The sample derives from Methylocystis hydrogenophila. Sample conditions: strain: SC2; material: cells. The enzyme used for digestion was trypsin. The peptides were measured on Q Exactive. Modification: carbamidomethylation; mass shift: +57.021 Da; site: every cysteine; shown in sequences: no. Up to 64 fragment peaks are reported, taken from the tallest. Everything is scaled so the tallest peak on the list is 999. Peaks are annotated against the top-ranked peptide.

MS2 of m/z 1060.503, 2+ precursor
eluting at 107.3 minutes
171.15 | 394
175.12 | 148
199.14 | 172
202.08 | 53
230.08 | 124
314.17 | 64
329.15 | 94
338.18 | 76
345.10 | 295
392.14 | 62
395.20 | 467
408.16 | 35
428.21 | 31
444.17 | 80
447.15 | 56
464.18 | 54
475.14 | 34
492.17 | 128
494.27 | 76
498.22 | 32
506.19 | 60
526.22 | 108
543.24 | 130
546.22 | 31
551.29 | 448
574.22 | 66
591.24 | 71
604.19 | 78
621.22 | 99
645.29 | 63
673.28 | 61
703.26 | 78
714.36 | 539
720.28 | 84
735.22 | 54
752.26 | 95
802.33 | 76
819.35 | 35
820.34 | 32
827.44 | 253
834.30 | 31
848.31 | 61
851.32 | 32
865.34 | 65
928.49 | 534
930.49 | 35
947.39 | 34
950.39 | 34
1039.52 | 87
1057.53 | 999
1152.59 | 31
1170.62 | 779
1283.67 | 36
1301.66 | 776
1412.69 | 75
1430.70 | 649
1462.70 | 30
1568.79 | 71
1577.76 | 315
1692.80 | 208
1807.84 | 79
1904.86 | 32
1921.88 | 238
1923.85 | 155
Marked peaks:
171.15  a2
175.12  y1
199.14  b2
202.08  DN-CO internal
230.08  DN internal
314.17  b3
329.15  VDN internal
338.18  y2
345.10  DND internal
392.14  DFE internal
395.20  y3
408.16  FEM internal
428.21  b4
444.17  VDND internal
492.17  DNDF internal
494.27  y4
506.19  NDFE internal
526.22  b5-NH3
543.24  b5
551.29  y5
673.28  b6-NH3
714.36  y6
802.33  b7-NH3
819.35  b7
827.44  y7
928.49  y8
950.39  b8
1039.52  y9-H2O
1057.53  y9
1170.62  y10
1301.66  y11
1412.69  y12-H2O
1430.70  y12
1577.76  y13
1692.80  y14
1921.88  y16
Proposed peptide: VVDNDFEMIETLYGVGYR (0.99)
Mods: none
Intensity explained: 84%
From protein: Response regulator transcription factor (F7D13_11280, A0ABX6EIG6)
Position in protein: 211-228
Neutral mass: 2118.991 Da
Order taken from the database: none